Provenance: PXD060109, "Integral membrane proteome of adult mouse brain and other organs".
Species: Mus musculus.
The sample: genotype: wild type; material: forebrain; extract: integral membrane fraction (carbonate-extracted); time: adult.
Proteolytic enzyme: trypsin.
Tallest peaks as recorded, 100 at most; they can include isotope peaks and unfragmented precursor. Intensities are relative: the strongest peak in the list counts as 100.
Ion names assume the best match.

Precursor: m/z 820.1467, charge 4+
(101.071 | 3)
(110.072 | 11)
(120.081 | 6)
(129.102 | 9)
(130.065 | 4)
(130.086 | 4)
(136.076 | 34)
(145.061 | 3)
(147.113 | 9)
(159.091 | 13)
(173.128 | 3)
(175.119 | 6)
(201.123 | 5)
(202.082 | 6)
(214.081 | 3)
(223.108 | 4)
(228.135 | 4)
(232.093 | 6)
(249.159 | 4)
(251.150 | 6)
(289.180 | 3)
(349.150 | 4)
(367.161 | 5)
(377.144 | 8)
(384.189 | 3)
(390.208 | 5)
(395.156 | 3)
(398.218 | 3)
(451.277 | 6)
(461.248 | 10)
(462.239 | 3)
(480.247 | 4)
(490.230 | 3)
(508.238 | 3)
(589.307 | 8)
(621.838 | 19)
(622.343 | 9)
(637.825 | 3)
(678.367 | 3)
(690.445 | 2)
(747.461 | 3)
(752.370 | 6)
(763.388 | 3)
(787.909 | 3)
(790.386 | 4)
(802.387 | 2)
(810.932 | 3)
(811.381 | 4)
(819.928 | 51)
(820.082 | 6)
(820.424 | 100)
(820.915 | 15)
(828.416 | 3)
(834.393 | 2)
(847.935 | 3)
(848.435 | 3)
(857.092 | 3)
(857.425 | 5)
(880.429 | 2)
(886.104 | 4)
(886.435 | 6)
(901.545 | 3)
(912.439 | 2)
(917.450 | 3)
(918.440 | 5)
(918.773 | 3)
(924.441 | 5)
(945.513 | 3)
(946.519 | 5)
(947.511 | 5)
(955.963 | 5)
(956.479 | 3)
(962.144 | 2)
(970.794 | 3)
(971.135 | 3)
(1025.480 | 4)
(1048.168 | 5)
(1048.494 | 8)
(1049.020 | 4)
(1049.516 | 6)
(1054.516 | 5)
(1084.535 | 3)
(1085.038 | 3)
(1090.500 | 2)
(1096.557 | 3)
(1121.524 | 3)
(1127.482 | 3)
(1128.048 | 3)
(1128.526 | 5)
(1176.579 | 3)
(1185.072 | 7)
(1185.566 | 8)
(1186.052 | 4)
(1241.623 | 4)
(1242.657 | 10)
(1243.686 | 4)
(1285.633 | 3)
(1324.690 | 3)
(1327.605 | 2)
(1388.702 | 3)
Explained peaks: 147.113 [y1 +K]; 901.545 [y7]; 451.277 [y7^2]; 1242.657 [y10 +PED]; 621.838 [y10^2]; 847.935 [y14^2]; 1049.020 [y17^2 +WSE]; 1084.535 [y18^2 +A]; 1128.048 [y19^2 +S]; 752.370 [y19^3]; 1185.072 [y20^2 +N]; 790.386 [y20^3]; 1241.623 [y21^2 +I]; 857.092 [y22^3 +S]; 886.104 [y23^3 +S]; 145.061 [b2 +SG]; 232.093 [b3 +S]; 395.156 [b4 +Y]; 508.238 [b5 +L]; 129.102 [y1-H2O]; 130.086 [y1-NH3]; 214.081 [b3-H2O]; 377.144 [b4-H2O]; 490.230 [b5-H2O]; 367.161 [a4]; 480.247 [a5]; 173.128 [int SI-CO]; 201.123 [int SI]; 202.082 [int NS]; 228.135 [int LN]; 110.072 [imm H]; 136.076 [imm Y]; 159.091 [imm W]; 622.343 [y10^2 iso1]; 848.435 [y14^2 iso1]; 857.425 [y22^3 iso1]; 886.435 [y23^3 iso1]; 1049.516 [y17^2 iso1]; 1085.038 [y18^2 iso1]; 1185.566 [y20^2 iso1]
Best candidate: SGSYLNSSINSAWSEHSLDPEDIRDELKK - 99%
Formula: C140H217N39O52
Residues the ladder does not order: S1-G2, W13-E15, H16-D19, P20-D22, I23-K28